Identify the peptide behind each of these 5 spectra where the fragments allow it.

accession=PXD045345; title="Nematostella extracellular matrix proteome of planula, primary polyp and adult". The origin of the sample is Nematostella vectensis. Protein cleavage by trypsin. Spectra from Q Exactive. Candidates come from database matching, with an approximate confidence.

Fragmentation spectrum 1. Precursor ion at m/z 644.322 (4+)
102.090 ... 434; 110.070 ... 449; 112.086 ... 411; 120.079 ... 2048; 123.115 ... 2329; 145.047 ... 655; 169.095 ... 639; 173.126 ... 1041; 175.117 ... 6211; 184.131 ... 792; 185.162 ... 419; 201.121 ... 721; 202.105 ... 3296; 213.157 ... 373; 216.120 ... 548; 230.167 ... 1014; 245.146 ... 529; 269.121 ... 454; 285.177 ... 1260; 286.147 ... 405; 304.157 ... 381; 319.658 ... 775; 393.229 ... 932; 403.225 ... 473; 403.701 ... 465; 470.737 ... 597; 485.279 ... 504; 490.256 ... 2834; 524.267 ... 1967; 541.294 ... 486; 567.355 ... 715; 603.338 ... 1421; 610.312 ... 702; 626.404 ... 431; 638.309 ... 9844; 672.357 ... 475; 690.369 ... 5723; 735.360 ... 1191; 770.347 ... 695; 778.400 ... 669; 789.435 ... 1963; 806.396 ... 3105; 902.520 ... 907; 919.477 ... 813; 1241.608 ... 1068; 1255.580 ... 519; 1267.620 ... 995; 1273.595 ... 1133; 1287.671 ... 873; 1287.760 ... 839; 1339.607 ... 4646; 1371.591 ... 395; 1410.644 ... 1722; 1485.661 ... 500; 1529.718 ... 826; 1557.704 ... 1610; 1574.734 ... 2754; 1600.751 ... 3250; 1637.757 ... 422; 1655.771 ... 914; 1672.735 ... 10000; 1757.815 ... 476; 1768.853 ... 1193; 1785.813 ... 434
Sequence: [+229.1629]-YMNPAIVAPDAFDIVSISVER with a calcium ion in place of two protons (+37.947 Da) (unlocalised) [highly likely]
Observed mass: 2573.259 Da
Peaks accounted for:
102.090 ... 434 [unknown]; 110.070 ... 449 [unknown]; 112.086 ... 411 [immonium R-NH3]; 120.079 ... 2048 [immonium F]; 123.115 ... 2329 [unknown]; 145.047 ... 655 [unknown]; 169.095 ... 639 [PA internal]; 173.126 ... 1041 [SI-CO internal]; 175.117 ... 6211 [y1]; 184.131 ... 792 [unknown]; 185.162 ... 419 [IV-CO internal]; 201.121 ... 721 [SI internal]; 202.105 ... 3296 [unknown]; 213.157 ... 373 [IV internal]; 216.120 ... 548 [unknown]; 230.167 ... 1014 [tag ion]; 245.146 ... 529 [unknown]; 269.121 ... 454 [unknown]; 285.177 ... 1260 [unknown]; 286.147 ... 405 [y2-H2O]; 304.157 ... 381 [y2]; 319.658 ... 775 [unknown]; 393.229 ... 932 [b1]; 403.225 ... 473 [y3]; 403.701 ... 465 [unknown]; 470.737 ... 597 [unknown]; 485.279 ... 504 [unknown]; 490.256 ... 2834 [y4]; 524.267 ... 1967 [b2]; 541.294 ... 486 [unknown]; 567.355 ... 715 [unknown]; 603.338 ... 1421 [y5]; 610.312 ... 702 [a3]; 626.404 ... 431 [unknown]; 638.309 ... 9844 [b3]; 672.357 ... 475 [y6-H2O]; 690.369 ... 5723 [y6]; 735.360 ... 1191 [b4]; 770.347 ... 695 [y14-NH3++]; 778.400 ... 669 [a5]; 789.435 ... 1963 [y7]; 806.396 ... 3105 [b5]; 902.520 ... 907 [y8]; 919.477 ... 813 [b6]; 1241.608 ... 1068 [unknown]; 1255.580 ... 519 [unknown]; 1267.620 ... 995 [unknown]; 1273.595 ... 1133 [unknown]; 1287.671 ... 873 [unknown]; 1287.760 ... 839 [unknown]; 1339.607 ... 4646 [b10]; 1371.591 ... 395 [y12-NH3]; 1410.644 ... 1722 [b11]; 1485.661 ... 500 [y13]; 1529.718 ... 826 [a12]; 1557.704 ... 1610 [b12]; 1574.734 ... 2754 [unknown]; 1600.751 ... 3250 [unknown]; 1637.757 ... 422 [y15-H2O]; 1655.771 ... 914 [y15]; 1672.735 ... 10000 [b13]; 1757.815 ... 476 [a14]; 1768.853 ... 1193 [y16]; 1785.813 ... 434 [b14]

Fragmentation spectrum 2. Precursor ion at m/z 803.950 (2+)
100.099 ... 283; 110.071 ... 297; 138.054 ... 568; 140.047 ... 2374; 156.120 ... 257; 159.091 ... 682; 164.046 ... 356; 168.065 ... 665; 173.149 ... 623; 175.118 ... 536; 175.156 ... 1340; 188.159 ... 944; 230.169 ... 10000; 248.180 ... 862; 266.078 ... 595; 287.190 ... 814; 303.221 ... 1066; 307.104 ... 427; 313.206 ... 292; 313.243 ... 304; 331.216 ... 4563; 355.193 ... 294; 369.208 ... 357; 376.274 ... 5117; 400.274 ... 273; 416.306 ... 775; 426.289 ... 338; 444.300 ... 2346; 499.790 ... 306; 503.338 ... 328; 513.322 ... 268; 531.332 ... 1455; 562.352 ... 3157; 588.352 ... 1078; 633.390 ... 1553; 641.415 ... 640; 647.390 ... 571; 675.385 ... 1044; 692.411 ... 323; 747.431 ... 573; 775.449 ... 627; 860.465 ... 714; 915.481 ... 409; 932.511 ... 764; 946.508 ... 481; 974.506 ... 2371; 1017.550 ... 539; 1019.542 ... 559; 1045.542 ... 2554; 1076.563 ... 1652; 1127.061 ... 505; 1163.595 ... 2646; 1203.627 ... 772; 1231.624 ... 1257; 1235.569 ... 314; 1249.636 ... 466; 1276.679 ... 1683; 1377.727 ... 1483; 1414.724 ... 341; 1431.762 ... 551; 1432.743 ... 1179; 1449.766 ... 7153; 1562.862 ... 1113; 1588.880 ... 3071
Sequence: [+229.1629]-TLSGSQGNAWK[+229.1629] [almost certain]
Observed mass: 1605.885 Da | Cleavage: one end was not made by the enzyme
Peaks accounted for:
100.099 ... 283 [unknown]; 110.071 ... 297 [unknown]; 138.054 ... 568 [unknown]; 140.047 ... 2374 [unknown]; 156.120 ... 257 [unknown]; 159.091 ... 682 [immonium W]; 164.046 ... 356 [unknown]; 168.065 ... 665 [unknown]; 173.149 ... 623 [unknown]; 175.118 ... 536 [unknown]; 175.156 ... 1340 [unknown]; 188.159 ... 944 [unknown]; 230.169 ... 10000 [tag ion]; 248.180 ... 862 [unknown]; 266.078 ... 595 [unknown]; 287.190 ... 814 [unknown]; 303.221 ... 1066 [a1]; 307.104 ... 427 [unknown]; 313.206 ... 292 [unknown]; 313.243 ... 304 [unknown]; 331.216 ... 4563 [b1]; 355.193 ... 294 [unknown]; 369.208 ... 357 [unknown]; 376.274 ... 5117 [y1]; 400.274 ... 273 [unknown]; 416.306 ... 775 [a2]; 426.289 ... 338 [b2-H2O]; 444.300 ... 2346 [b2]; 499.790 ... 306 [unknown]; 503.338 ... 328 [a3]; 513.322 ... 268 [b3-H2O]; 531.332 ... 1455 [b3]; 562.352 ... 3157 [y2]; 588.352 ... 1078 [b4]; 633.390 ... 1553 [y3]; 641.415 ... 640 [unknown]; 647.390 ... 571 [a5]; 675.385 ... 1044 [b5]; 692.411 ... 323 [unknown]; 747.431 ... 573 [y4]; 775.449 ... 627 [unknown]; 860.465 ... 714 [b7]; 915.481 ... 409 [y6-NH3]; 932.511 ... 764 [y6]; 946.508 ... 481 [a8]; 974.506 ... 2371 [b8]; 1017.550 ... 539 [a9]; 1019.542 ... 559 [y7]; 1045.542 ... 2554 [b9]; 1076.563 ... 1652 [y8]; 1127.061 ... 505 [unknown]; 1163.595 ... 2646 [y9]; 1203.627 ... 772 [a10]; 1231.624 ... 1257 [b10]; 1235.569 ... 314 [unknown]; 1249.636 ... 466 [unknown]; 1276.679 ... 1683 [y10]; 1377.727 ... 1483 [unknown]; 1414.724 ... 341 [unknown]; 1431.762 ... 551 [unknown]; 1432.743 ... 1179 [unknown]; 1449.766 ... 7153 [unknown]; 1562.862 ... 1113 [unknown]; 1588.880 ... 3071 [unknown]

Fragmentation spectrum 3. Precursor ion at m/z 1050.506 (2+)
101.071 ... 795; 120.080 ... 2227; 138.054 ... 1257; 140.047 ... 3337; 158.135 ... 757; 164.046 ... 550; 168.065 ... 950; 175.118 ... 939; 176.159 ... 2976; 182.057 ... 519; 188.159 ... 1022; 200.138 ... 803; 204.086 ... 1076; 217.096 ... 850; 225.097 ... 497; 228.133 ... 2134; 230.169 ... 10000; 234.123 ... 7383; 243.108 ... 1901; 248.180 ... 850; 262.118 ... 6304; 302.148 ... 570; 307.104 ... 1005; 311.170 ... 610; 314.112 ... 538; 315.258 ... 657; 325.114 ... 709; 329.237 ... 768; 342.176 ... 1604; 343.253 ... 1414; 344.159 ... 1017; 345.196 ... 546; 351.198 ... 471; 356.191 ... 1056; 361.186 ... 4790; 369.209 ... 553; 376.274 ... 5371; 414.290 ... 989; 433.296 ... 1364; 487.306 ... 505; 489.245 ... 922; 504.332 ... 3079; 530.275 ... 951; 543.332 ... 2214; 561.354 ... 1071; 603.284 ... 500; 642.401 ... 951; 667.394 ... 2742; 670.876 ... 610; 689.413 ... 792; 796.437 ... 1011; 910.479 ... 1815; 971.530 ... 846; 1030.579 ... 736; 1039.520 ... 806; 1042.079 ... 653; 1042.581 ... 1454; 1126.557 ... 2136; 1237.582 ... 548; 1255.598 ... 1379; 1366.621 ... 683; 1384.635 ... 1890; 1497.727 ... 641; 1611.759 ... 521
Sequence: NFVQNIEESENEYQK[+229.1629] [almost certain]
Observed mass: 2098.997 Da
Peaks accounted for:
101.071 ... 795 [immonium Q]; 120.080 ... 2227 [immonium F]; 138.054 ... 1257 [unknown]; 140.047 ... 3337 [unknown]; 158.135 ... 757 [unknown]; 164.046 ... 550 [unknown]; 168.065 ... 950 [unknown]; 175.118 ... 939 [unknown]; 176.159 ... 2976 [unknown]; 182.057 ... 519 [unknown]; 188.159 ... 1022 [unknown]; 200.138 ... 803 [VQ-CO internal]; 204.086 ... 1076 [unknown]; 217.096 ... 850 [unknown]; 225.097 ... 497 [unknown]; 228.133 ... 2134 [VQ internal]; 230.169 ... 10000 [tag ion]; 234.123 ... 7383 [a2]; 243.108 ... 1901 [QN internal]; 248.180 ... 850 [unknown]; 262.118 ... 6304 [b2]; 302.148 ... 570 [unknown]; 307.104 ... 1005 [unknown]; 311.170 ... 610 [unknown]; 314.112 ... 538 [unknown]; 315.258 ... 657 [unknown]; 325.114 ... 709 [unknown]; 329.237 ... 768 [unknown]; 342.176 ... 1604 [VQN internal]; 343.253 ... 1414 [unknown]; 344.159 ... 1017 [b3-NH3]; 345.196 ... 546 [unknown]; 351.198 ... 471 [unknown]; 356.191 ... 1056 [QNI internal]; 361.186 ... 4790 [b3]; 369.209 ... 553 [unknown]; 376.274 ... 5371 [y1]; 414.290 ... 989 [unknown]; 433.296 ... 1364 [unknown]; 487.306 ... 505 [y2-NH3]; 489.245 ... 922 [b4]; 504.332 ... 3079 [y2]; 530.275 ... 951 [unknown]; 543.332 ... 2214 [unknown]; 561.354 ... 1071 [unknown]; 603.284 ... 500 [b5]; 642.401 ... 951 [unknown]; 667.394 ... 2742 [y3]; 670.876 ... 610 [unknown]; 689.413 ... 792 [unknown]; 796.437 ... 1011 [y4]; 910.479 ... 1815 [y5]; 971.530 ... 846 [unknown]; 1030.579 ... 736 [unknown]; 1039.520 ... 806 [y6]; 1042.079 ... 653 [unknown]; 1042.581 ... 1454 [unknown]; 1126.557 ... 2136 [y7]; 1237.582 ... 548 [y8-H2O]; 1255.598 ... 1379 [y8]; 1366.621 ... 683 [y9-H2O]; 1384.635 ... 1890 [y9]; 1497.727 ... 641 [y10]; 1611.759 ... 521 [y11]

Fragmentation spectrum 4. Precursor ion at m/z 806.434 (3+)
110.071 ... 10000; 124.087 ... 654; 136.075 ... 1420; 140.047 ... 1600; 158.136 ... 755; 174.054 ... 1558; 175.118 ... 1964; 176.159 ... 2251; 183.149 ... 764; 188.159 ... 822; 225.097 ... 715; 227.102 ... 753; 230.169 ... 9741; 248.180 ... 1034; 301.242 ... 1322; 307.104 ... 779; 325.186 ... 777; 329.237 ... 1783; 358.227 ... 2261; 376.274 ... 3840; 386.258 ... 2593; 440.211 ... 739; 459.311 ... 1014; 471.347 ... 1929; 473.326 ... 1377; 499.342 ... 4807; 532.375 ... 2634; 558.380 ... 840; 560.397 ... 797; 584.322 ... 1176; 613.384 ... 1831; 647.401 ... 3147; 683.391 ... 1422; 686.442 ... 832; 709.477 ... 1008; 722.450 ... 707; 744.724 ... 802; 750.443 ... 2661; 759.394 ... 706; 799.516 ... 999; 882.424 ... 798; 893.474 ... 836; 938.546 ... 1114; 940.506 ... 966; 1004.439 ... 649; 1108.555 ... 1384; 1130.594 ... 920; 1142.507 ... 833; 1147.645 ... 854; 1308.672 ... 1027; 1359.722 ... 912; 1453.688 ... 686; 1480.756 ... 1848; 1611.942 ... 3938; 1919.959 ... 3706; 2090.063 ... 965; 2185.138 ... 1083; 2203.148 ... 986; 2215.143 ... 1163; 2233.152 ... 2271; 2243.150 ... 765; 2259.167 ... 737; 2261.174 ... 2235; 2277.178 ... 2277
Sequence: [+229.1629]-VGINHIMNDDDVIQVM[+15.9949]K[+229.1629] isolated at M+2 [about even]; else [+229.1629]-VGINHIM[+15.9949]NDDDVIQVMK[+229.1629] isolated at M+2 [less likely]
The doubt is over which residue is modified.
Observed mass: 2416.280 Da (M+2 peak)
Peaks accounted for under the best match:
110.071 ... 10000 [immonium H]; 124.087 ... 654 [unknown]; 136.075 ... 1420 [unknown]; 140.047 ... 1600 [unknown]; 158.136 ... 755 [unknown]; 174.054 ... 1558 [unknown]; 175.118 ... 1964 [unknown]; 176.159 ... 2251 [unknown]; 183.149 ... 764 [unknown]; 188.159 ... 822 [unknown]; 225.097 ... 715 [unknown]; 227.102 ... 753 [unknown]; 230.169 ... 9741 [tag ion]; 248.180 ... 1034 [unknown]; 301.242 ... 1322 [a1]; 307.104 ... 779 [unknown]; 325.186 ... 777 [unknown]; 329.237 ... 1783 [b1]; 358.227 ... 2261 [unknown]; 376.274 ... 3840 [y1]; 386.258 ... 2593 [b2]; 440.211 ... 739 [unknown]; 459.311 ... 1014 [y2-CH4SO]; 471.347 ... 1929 [a3]; 473.326 ... 1377 [unknown]; 499.342 ... 4807 [b3]; 532.375 ... 2634 [unknown]; 558.380 ... 840 [y3-CH4SO]; 560.397 ... 797 [unknown]; 584.322 ... 1176 [unknown]; 613.384 ... 1831 [b4]; 647.401 ... 3147 [unknown]; 683.391 ... 1422 [unknown]; 686.442 ... 832 [y4-CH4SO]; 709.477 ... 1008 [unknown]; 722.450 ... 707 [a5]; 744.724 ... 802 [unknown]; 750.443 ... 2661 [b5]; 759.394 ... 706 [unknown]; 799.516 ... 999 [y5-CH4SO]; 882.424 ... 798 [unknown]; 893.474 ... 836 [unknown]; 938.546 ... 1114 [unknown]; 940.506 ... 966 [unknown]; 1004.439 ... 649 [unknown]; 1108.555 ... 1384 [unknown]; 1130.594 ... 920 [unknown]; 1142.507 ... 833 [unknown]; 1147.645 ... 854 [unknown]; 1308.672 ... 1027 [unknown]; 1359.722 ... 912 [unknown]; 1453.688 ... 686 [b11]; 1480.756 ... 1848 [unknown]; 1611.942 ... 3938 [unknown]; 1919.959 ... 3706 [unknown]; 2090.063 ... 965 [unknown]; 2185.138 ... 1083 [unknown]; 2203.148 ... 986 [unknown]; 2215.143 ... 1163 [unknown]; 2233.152 ... 2271 [unknown]; 2243.150 ... 765 [unknown]; 2259.167 ... 737 [unknown]; 2261.174 ... 2235 [unknown]; 2277.178 ... 2277 [unknown]

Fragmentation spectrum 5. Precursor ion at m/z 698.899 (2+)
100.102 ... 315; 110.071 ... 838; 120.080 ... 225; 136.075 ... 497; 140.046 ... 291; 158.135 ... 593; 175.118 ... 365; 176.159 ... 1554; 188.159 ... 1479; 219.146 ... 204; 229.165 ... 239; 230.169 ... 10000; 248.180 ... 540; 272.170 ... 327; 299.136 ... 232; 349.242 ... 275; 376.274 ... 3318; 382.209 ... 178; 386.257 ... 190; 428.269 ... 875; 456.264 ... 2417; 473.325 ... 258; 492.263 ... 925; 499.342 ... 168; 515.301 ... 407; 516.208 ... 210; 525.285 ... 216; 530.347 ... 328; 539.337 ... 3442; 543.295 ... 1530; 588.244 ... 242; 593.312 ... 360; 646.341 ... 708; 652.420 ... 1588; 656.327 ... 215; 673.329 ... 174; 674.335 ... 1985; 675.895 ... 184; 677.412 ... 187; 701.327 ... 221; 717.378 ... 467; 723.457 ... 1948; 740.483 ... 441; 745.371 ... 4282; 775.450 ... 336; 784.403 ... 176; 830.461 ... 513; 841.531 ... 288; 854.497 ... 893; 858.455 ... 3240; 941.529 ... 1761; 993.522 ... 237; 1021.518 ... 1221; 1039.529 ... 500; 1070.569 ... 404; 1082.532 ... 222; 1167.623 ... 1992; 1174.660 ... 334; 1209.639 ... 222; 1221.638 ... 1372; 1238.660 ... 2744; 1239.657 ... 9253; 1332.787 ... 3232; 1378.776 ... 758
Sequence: [+229.1629]-PESMAIYK[+229.1629] [almost certain]
Observed mass: 1395.783 Da
Peaks accounted for:
100.102 ... 315 [unknown]; 110.071 ... 838 [unknown]; 120.080 ... 225 [unknown]; 136.075 ... 497 [immonium Y]; 140.046 ... 291 [unknown]; 158.135 ... 593 [unknown]; 175.118 ... 365 [unknown]; 176.159 ... 1554 [unknown]; 188.159 ... 1479 [unknown]; 219.146 ... 204 [unknown]; 229.165 ... 239 [unknown]; 230.169 ... 10000 [tag ion]; 248.180 ... 540 [unknown]; 272.170 ... 327 [unknown]; 299.136 ... 232 [unknown]; 349.242 ... 275 [unknown]; 376.274 ... 3318 [y1]; 382.209 ... 178 [unknown]; 386.257 ... 190 [unknown]; 428.269 ... 875 [a2]; 456.264 ... 2417 [b2]; 473.325 ... 258 [unknown]; 492.263 ... 925 [unknown]; 499.342 ... 168 [unknown]; 515.301 ... 407 [a3]; 516.208 ... 210 [unknown]; 525.285 ... 216 [b3-H2O]; 530.347 ... 328 [unknown]; 539.337 ... 3442 [y2]; 543.295 ... 1530 [b3]; 588.244 ... 242 [unknown]; 593.312 ... 360 [unknown]; 646.341 ... 708 [a4]; 652.420 ... 1588 [y3]; 656.327 ... 215 [b4-H2O]; 673.329 ... 174 [unknown]; 674.335 ... 1985 [b4]; 675.895 ... 184 [unknown]; 677.412 ... 187 [unknown]; 701.327 ... 221 [unknown]; 717.378 ... 467 [a5]; 723.457 ... 1948 [y4]; 740.483 ... 441 [unknown]; 745.371 ... 4282 [b5]; 775.450 ... 336 [unknown]; 784.403 ... 176 [unknown]; 830.461 ... 513 [a6]; 841.531 ... 288 [unknown]; 854.497 ... 893 [y5]; 858.455 ... 3240 [b6]; 941.529 ... 1761 [y6]; 993.522 ... 237 [a7]; 1021.518 ... 1221 [b7]; 1039.529 ... 500 [unknown]; 1070.569 ... 404 [y7]; 1082.532 ... 222 [unknown]; 1167.623 ... 1992 [unknown]; 1174.660 ... 334 [unknown]; 1209.639 ... 222 [unknown]; 1221.638 ... 1372 [unknown]; 1238.660 ... 2744 [unknown]; 1239.657 ... 9253 [unknown]; 1332.787 ... 3232 [unknown]; 1378.776 ... 758 [unknown]